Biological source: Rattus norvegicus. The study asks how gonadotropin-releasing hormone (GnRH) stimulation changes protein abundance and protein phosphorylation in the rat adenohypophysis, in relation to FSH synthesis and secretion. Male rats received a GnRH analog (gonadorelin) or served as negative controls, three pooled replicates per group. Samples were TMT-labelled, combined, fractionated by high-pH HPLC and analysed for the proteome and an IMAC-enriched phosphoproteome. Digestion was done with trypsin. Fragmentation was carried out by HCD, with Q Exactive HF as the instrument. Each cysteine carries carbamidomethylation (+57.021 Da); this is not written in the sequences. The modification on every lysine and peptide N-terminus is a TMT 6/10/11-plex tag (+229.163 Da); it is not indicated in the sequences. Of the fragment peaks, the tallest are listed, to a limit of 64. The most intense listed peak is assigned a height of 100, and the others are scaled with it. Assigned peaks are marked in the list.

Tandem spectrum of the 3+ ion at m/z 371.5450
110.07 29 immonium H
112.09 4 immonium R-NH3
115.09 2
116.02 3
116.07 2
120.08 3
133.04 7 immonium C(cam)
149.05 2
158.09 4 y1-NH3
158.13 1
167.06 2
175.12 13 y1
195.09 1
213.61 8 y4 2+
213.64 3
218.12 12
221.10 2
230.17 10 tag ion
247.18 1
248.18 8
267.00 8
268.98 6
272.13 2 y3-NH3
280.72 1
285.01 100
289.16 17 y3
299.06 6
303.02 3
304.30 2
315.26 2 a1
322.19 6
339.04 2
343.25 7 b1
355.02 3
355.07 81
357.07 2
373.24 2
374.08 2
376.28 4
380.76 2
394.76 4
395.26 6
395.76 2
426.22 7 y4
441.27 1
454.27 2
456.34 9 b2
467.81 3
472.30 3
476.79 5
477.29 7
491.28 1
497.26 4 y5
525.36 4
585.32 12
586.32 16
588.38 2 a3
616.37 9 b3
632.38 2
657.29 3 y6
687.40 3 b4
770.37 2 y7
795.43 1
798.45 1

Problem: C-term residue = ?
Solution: The residue is arginine (R).

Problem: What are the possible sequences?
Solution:
1. ILCAHGGR (99%)

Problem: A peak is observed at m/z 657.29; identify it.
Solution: The annotation at m/z 657.29 is y6, which stands for the last 6 residues (CAHGGR), charge 1+.

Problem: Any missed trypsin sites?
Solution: There are none.

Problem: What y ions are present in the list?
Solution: y1, y3, y4, y5, y6 and y7.